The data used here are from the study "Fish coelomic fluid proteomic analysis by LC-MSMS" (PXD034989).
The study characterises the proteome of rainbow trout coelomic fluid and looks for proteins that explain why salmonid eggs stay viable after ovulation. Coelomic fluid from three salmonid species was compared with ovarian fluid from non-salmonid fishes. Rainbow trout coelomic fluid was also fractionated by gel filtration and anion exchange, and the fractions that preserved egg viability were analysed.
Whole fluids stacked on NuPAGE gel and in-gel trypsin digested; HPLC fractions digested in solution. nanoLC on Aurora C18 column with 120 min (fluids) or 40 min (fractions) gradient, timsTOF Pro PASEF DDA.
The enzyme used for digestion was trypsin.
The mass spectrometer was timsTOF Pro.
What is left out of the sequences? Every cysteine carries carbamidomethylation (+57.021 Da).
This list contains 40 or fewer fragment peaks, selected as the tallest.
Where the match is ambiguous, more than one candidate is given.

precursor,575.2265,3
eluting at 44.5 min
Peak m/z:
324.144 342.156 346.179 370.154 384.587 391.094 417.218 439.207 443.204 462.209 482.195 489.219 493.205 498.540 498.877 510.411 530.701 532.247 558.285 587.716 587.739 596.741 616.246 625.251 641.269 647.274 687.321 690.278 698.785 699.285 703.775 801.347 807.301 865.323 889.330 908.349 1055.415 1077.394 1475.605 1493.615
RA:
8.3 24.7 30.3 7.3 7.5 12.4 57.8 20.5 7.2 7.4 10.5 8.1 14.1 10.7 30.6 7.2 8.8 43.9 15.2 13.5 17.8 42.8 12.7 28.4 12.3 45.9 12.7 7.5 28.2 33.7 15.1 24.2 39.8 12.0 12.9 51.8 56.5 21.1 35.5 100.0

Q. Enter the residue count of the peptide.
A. Length: 15 residues.

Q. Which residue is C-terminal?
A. Arginine, symbol R.

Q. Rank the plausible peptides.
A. DDPFGHFTCDDAGNR
Conf.: near certain, 99%

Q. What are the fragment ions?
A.
1493.62 y13
417.22 y4
1055.42 y9
908.35 y8
647.27 y6
532.25 y5
596.74 y10(2+)
807.30 y7
1475.61 y13-H2O
699.29 y12(2+)+i
346.18 y3
625.25 y11(2+)
698.79 y12(2+)
342.16 int(FGH)
1077.39 b9
439.21 int(PFGH)
587.74 y10-H2O(2+)
587.72 b10-H2O(2+)
616.25 y11-H2O(2+)
687.32 int(PFGHFT)
498.54 y13(3+)
489.22 int(FGHF)
690.28 y12-NH3(2+)
443.20 int(GHFT)